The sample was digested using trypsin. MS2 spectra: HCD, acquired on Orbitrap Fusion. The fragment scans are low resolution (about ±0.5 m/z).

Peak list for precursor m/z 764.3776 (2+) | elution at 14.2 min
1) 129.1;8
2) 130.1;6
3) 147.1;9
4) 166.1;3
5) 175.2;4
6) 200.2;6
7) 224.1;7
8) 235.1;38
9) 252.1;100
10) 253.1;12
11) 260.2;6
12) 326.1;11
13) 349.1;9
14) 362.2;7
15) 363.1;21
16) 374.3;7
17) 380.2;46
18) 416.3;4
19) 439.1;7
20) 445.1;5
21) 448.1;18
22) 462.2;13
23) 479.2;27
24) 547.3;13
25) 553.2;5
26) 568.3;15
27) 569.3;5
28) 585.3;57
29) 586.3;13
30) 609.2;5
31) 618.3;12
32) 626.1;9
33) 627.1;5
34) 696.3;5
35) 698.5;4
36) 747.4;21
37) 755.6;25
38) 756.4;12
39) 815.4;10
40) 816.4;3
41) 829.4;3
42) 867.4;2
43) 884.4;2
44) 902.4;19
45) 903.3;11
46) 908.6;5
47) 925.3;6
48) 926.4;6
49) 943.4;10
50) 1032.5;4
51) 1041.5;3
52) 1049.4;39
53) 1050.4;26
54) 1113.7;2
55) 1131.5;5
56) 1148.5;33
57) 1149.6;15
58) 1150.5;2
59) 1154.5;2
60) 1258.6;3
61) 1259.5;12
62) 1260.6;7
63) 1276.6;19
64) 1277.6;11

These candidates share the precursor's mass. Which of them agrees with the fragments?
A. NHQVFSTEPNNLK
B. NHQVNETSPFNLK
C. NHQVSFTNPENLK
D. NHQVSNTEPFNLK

Final answer: A, NHQVFSTEPNNLK. Tally of matched b and y ions: 15 for A, 12 for B, 11 for C and 12 for D.

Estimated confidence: 99%
Explained peaks: 129.1: y1-H2O | 147.1: y1 | 224.1: a2 | 235.1: b2-NH3 | 252.1: b2 | 260.2: y2 | 362.2: b3-H2O | 363.1: b3-NH3 | 374.3: y3 | 380.2: b3 | 462.2: b4-NH3 | 479.2: b4 | 568.3: y5-NH3 | 569.3: y5-NH3 iso1 | 585.3: y5 | 586.3: y5 iso1 | 609.2: b5-NH3 | 626.1: b5 | 627.1: b5 iso1 | 755.6: parent-H2O^2 | 815.4: y7 | 816.4: y7 iso1 | 884.4: y8-H2O | 902.4: y8 | 903.3: y8 iso1 | 925.3: b8-H2O | 926.4: b8-NH3 | 943.4: b8 | 1032.5: y9-NH3 | 1049.4: y9 | 1050.4: y9 iso1 | 1131.5: y10-NH3 | 1148.5: y10 | 1149.6: y10 iso1 | 1154.5: b10 | 1258.6: y11-H2O | 1259.5: y11-NH3 | 1260.6: y11-NH3 iso1 | 1276.6: y11 | 1277.6: y11 iso1